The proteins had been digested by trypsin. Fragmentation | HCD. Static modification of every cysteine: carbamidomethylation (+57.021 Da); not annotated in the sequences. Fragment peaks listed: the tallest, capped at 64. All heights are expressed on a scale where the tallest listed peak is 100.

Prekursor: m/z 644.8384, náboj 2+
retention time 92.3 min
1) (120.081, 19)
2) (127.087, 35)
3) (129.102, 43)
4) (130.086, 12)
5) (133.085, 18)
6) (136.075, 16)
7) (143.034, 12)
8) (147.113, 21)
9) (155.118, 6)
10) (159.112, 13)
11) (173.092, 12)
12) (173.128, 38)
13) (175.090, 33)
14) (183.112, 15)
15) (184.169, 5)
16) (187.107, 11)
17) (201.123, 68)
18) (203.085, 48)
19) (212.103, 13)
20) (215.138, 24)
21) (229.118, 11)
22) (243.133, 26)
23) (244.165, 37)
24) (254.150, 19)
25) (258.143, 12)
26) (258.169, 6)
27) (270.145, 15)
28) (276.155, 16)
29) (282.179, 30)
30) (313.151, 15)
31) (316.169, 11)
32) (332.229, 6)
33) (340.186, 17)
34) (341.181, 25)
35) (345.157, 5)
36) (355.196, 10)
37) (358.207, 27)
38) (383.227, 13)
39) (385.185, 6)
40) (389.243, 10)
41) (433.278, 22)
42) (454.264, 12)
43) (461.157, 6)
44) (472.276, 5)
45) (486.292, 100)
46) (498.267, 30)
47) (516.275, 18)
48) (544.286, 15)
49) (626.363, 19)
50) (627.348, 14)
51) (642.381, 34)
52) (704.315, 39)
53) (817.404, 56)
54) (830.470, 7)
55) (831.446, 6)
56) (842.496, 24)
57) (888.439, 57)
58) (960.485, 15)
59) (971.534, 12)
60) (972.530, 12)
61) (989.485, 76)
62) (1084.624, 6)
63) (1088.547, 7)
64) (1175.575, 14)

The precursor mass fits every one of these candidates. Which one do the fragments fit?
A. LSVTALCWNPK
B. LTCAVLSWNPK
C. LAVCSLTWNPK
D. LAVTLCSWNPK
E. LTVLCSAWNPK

A
The counts of b and y ions that match are 12 for A, 7 for B, 5 for C, 6 for D and 6 for E.

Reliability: very strong, 99%
Assignments: 129.102 -> y1-H2O | 130.086 -> y1-NH3 | 147.113 -> y1 | 159.112 -> int SV-CO | 173.092 -> int TA | 173.128 -> a2 | 183.112 -> b2-H2O | 187.107 -> int SV | 201.123 -> b2 | 212.103 -> int NP | 244.165 -> y2 | 282.179 -> b3-H2O | 341.181 -> y3-NH3 | 345.157 -> int ALC | 358.207 -> y3 | 383.227 -> b4-H2O | 454.264 -> b5-H2O | 461.157 -> int CWN | 472.276 -> b5 | 544.286 -> y4 | 704.315 -> y5 | 817.404 -> y6 | 888.439 -> y7 | 989.485 -> y8 | 1088.547 -> y9 | 1175.575 -> y10